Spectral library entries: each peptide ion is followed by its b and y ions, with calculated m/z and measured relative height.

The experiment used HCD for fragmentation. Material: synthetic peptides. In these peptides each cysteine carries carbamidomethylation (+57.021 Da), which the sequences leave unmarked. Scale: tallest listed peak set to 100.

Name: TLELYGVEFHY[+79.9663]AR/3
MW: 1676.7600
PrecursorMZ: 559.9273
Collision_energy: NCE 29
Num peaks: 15
175.119 18 y1+
215.139 83 b2+
344.182 18 b3+
451.681 7 y6++
489.186 10 y3+
529.726 51 y8++
611.258 100 y9++
626.245 18 y4+
667.800 57 y10++
732.321 53 y11++
773.313 32 y5+
788.863 8 y12++
902.356 31 y6+
1058.446 29 y8+
1221.509 8 y9+

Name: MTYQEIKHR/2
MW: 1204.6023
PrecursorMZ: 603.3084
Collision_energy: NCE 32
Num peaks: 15
175.119 64 y1+
233.095 50 b2+
312.178 56 y2+
396.159 7 b3+
405.733 22 y6++
440.273 55 y3+
487.264 90 y7++
524.217 11 b4+
537.788 76 y8++
553.357 54 y4+
653.260 14 b5+
682.399 97 y5+
810.458 100 y6+
973.521 97 y7+
1074.569 32 y8+

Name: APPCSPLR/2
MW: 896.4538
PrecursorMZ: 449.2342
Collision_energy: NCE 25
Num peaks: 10
169.097 22 b2+
175.119 2 y1+
266.150 1 b3+
365.189 20 y6++
385.256 2 y3+
413.716 75 y7++
472.288 3 y4+
632.318 5 y5+
729.371 100 y6+
826.424 1 y7+

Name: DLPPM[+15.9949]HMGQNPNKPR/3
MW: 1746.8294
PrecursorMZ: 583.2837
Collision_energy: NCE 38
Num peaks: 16
175.119 19 y1+
229.118 18 b2+
272.172 46 y2+
306.185 39 y5++
363.206 5 y6++
400.267 20 y3+
455.746 4 y8++
514.310 23 y4+
589.796 14 y10++
611.362 100 y5+
663.314 14 y11++
711.840 37 y12++
725.405 25 y6+
760.366 46 y13++
910.485 35 y8+
1041.526 7 y9+

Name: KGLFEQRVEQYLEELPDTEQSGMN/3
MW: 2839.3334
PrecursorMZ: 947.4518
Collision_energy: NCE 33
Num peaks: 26
133.061 47 y1+
186.124 4 b2+
264.101 17 y2+
299.208 4 b3+
321.123 7 y3+
408.155 11 y4+
446.276 3 b4+
536.213 9 y5+
544.298 4 b9++
575.319 4 b5+
608.328 21 b10++
689.859 35 b11++
746.401 33 b12++
810.923 45 b13++
859.478 5 b7+
875.444 100 b14++
931.986 73 b15++
958.547 3 b8+
978.383 13 y9+
1038.026 10 b17++
1087.589 8 b9+
1088.550 8 b18++
1153.071 7 b19++
1215.648 6 b10+
1217.100 3 b20++
1378.711 4 b11+

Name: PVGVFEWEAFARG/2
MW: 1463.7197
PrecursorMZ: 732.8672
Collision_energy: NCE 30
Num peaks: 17
197.128 45 b2+
232.140 2 y2+
254.150 70 b3+
303.178 7 y3+
353.218 39 b4+
450.246 8 y4+
500.287 7 b5+
521.283 20 y5+
629.329 9 b6+
650.326 22 y6+
815.409 3 b7+
836.405 42 y7+
965.448 42 y8+
1112.516 100 y9+
1211.584 40 y10+
1268.606 91 y11+
1367.674 11 y12+

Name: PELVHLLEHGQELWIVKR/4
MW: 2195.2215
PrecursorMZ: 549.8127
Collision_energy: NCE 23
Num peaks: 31
175.119 6 y1+
227.103 26 b2+
258.187 5 y4++
288.661 7 b5++
340.187 6 b3+
345.203 21 b6++
351.227 8 y5++
402.282 32 y3+
407.769 18 y6++
422.575 6 y10+++
439.255 6 b4+
461.574 19 b12+++
466.266 10 b8++
499.268 18 b13+++
503.284 8 y12+++
515.366 36 y4+
540.979 9 y13+++
561.295 22 b14+++
564.830 10 y9++
576.314 6 b5+
586.665 17 y14+++
619.688 20 y15+++
633.359 10 y10++
657.383 100 y16+++
691.857 45 b12++
697.881 26 y11++
700.397 41 y17+++
701.446 31 y5+
748.399 53 b13++
754.423 23 y12++
810.965 8 y13++

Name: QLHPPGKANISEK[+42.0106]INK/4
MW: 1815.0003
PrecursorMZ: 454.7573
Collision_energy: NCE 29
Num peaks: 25
147.113 38 y1+
242.150 3 b2+
261.156 69 y2+
272.676 4 y4++
374.240 47 y3+
379.209 25 b3+
380.714 5 y6++
437.256 4 y7++
447.589 4 y12+++
472.259 9 b9++
476.262 4 b4+
479.940 30 y13+++
525.626 3 y14+++
544.345 62 y4+
563.321 3 y15+++
622.354 3 y11++
630.336 10 b6+
636.838 48 b12++
670.880 40 y12++
673.388 57 y5+
719.407 100 y13++
760.420 74 y6+
873.504 9 y7+
987.547 3 y8+
1272.670 4 b12+

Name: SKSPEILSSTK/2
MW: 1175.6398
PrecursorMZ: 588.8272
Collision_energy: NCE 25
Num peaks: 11
216.134 81 b2+
303.166 34 b3+
422.225 6 y4+
437.748 6 y8++
481.264 9 y9++
535.309 6 y5+
545.311 6 y10++
642.346 2 b6+
648.393 4 y6+
874.488 77 y8+
961.520 100 y9+